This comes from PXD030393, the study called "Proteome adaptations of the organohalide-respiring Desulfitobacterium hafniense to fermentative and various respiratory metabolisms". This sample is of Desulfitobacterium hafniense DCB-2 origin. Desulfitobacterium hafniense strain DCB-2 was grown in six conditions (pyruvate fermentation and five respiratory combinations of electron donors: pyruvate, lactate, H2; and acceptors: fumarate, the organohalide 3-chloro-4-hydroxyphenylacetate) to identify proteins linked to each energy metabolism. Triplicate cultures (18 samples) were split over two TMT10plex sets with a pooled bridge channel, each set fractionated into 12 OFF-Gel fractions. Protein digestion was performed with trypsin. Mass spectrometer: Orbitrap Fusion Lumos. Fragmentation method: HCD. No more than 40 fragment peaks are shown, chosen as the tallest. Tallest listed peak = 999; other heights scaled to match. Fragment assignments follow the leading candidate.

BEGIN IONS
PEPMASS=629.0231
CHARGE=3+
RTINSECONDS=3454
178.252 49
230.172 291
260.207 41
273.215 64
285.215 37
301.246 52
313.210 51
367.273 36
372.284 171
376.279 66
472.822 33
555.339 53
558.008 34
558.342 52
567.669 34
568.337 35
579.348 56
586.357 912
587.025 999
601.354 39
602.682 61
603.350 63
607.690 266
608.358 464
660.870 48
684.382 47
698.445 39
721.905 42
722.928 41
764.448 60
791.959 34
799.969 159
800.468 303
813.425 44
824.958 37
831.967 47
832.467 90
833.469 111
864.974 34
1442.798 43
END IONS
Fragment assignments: 376.279: y1 +K[TMT6plex], 367.273: y2 2+ +K[TMT6plex], 684.382: b4-CH4SO, 813.425: b5-CH4SO, 230.172: whole tag
Matches: {"[TMT6plex]-M[Oxidation]IEEEQM[Oxidation]K[TMT6plex]K[TMT6plex]": "high, 90%"}
Modified residues: a TMT 6/10/11-plex tag on the N-terminus, oxidation on M1, oxidation on M7, a TMT 6/10/11-plex tag on K8 and a TMT 6/10/11-plex tag on K9
Calculated mass: 1884.0305 Da
Error: +9.0 ppm
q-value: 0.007
Taxon: Desulfitobacterium hafniense
Measured neutral mass: 1884.047 Da
Order taken from the database: M1-M7